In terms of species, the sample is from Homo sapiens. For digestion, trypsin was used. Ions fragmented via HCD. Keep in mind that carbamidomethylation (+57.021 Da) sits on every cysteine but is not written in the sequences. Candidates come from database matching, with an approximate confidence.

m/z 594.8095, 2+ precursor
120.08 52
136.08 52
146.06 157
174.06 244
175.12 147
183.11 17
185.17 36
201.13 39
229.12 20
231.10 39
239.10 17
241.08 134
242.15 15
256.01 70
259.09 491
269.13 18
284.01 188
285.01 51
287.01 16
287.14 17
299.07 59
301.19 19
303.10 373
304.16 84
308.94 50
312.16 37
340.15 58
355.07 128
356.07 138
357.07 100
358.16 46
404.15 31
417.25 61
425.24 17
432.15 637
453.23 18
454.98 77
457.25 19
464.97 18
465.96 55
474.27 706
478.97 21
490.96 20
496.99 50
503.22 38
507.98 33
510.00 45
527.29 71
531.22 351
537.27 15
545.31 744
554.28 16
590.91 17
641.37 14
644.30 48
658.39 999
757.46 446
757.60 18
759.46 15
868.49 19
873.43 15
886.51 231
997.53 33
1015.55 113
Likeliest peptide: (+43.01)-MQEVIAGLER
Match confidence: almost certain
Modified residues: carbamylation on the N-terminus; Chemical formula: C49H85N15O17S; Monoisotopic mass: 1187.5969 Da; Precursor error: +6.4 ppm; Intensity explained: 45%; Backbone bonds with an ion: 8 of 9; Protein: Putative cleavage and polyadenylation specificity factor subunit 4-like protein (CPSF4L, A6NMK7); Protein positions: 1-10; Protein's organism: Homo sapiens; Precursor neutral mass: 1187.604 Da; Order taken from the database: M1-Q2
Peak labels:
120.08 52 ?
136.08 52 ?
146.06 157 ?
174.06 244 ?
175.12 147 y1
183.11 17 ?
185.17 36 ?
201.13 39 internal EV-CO
229.12 20 internal EV
231.10 39 ?
239.10 17 ?
241.08 134 ?
242.15 15 internal IAG
256.01 70 ?
259.09 491 ?
269.13 18 ?
284.01 188 ?
285.01 51 ?
287.01 16 ?
287.14 17 y2-NH3
299.07 59 ?
301.19 19 ?
303.10 373 ?
304.16 84 y2
308.94 50 ?
312.16 37 ?
340.15 58 ?
355.07 128 ?
356.07 138 ?
357.07 100 ?
358.16 46 ?
404.15 31 ?
417.25 61 y3
425.24 17 ?
432.15 637 ?
453.23 18 ?
454.98 77 ?
457.25 19 y4-NH3
464.97 18 ?
465.96 55 ?
474.27 706 y4
478.97 21 ?
490.96 20 ?
496.99 50 ?
503.22 38 ?
507.98 33 ?
510.00 45 ?
527.29 71 ?
531.22 351 ?
537.27 15 ?
545.31 744 y5
554.28 16 ?
590.91 17 ?
641.37 14 y6-NH3
644.30 48 ?
658.39 999 y6
757.46 446 y7
757.60 18 ?
759.46 15 ?
868.49 19 y8-H2O
873.43 15 ?
886.51 231 y8
997.53 33 ?
1015.55 113 ?